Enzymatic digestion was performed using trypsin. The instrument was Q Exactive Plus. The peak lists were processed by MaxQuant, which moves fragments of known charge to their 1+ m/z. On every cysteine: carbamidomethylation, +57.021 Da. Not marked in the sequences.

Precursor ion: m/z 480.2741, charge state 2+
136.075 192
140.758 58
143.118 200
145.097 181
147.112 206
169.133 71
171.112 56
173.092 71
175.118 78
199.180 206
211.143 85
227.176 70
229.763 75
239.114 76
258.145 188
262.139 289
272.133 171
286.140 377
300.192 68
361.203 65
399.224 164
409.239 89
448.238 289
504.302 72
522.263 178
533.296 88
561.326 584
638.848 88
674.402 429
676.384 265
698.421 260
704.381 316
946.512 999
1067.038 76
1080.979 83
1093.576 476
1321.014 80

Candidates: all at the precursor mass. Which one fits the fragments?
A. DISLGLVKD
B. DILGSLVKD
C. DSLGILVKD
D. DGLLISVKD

D
Matched b and y ion counts: 3 for A, 5 for B, 3 for C and 8 for D.

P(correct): 0.99
Matched peaks: 561.326 is y5+ | 674.402 is y6+ | 286.140 is b3+ | 448.238 is y4+ | 262.139 is y2+ | 698.421 is b7+ | 258.145 is a3+ | 399.224 is b4+ | 300.192 is int(ISV) | 361.203 is y3+